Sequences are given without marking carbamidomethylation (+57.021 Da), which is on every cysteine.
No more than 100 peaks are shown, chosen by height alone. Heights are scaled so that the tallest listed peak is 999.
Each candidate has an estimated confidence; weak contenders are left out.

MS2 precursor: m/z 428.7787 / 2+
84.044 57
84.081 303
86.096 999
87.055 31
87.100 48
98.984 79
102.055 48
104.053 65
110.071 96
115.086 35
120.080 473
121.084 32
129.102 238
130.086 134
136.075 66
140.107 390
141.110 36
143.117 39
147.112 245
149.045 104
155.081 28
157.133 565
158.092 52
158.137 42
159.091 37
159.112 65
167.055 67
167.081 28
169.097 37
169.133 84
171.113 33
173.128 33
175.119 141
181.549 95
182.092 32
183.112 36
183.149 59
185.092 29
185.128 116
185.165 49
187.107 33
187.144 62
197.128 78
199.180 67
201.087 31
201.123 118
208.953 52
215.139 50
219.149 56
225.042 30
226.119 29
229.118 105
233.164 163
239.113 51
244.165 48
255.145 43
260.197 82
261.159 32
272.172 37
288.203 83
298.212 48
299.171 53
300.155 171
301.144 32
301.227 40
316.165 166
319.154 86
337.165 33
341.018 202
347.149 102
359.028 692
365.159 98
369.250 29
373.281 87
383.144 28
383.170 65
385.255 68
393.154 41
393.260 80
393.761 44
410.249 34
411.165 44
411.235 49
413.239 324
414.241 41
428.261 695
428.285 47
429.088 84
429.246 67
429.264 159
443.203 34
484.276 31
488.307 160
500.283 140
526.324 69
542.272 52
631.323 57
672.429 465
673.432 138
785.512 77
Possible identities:
1. ALK[Propionyl]DLLK, probability 0.90
Chemical formula: C40H73N9O11; Calculated mass: 855.5430 Da; Backbone bonds with an ion: 6 of 6; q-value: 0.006; Neutral mass: 855.543 Da
Labelled peaks: [(84.08, "immonium K-NH3"), (86.10, "immonium L/I"), (87.10, "immonium L/I isotope"), (129.10, "y1-H2O"), (130.09, "y1-NH3"), (147.11, "y1"), (157.13, "a2"), (158.14, "a2 isotope"), (185.13, "b2"), (260.20, "y2"), (369.25, "b3"), (373.28, "y3"), (393.26, "y6 2+"), (393.76, "y6 2+ isotope"), (413.24, "internal LK[Propionyl]D"), (414.24, "internal LK[Propionyl]D isotope"), (484.28, "b4"), (488.31, "y4"), (526.32, "internal LK[Propionyl]DL"), (672.43, "y5"), (673.43, "y5 isotope"), (785.51, "y6")]

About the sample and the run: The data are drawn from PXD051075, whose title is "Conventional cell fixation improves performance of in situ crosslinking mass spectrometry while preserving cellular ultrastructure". The study covers Escherichia coli and Homo sapiens. Recorded for this sample: strain: A549; material: cells; treatment: 4% formaldehyde fixation; dose: 1 mM labeling reagent; time: 30 min labeling; medium: Ham's F-12K with 10% FBS. Enzyme: trypsin. Which instrument and fragmentation? Orbitrap Eclipse and HCD.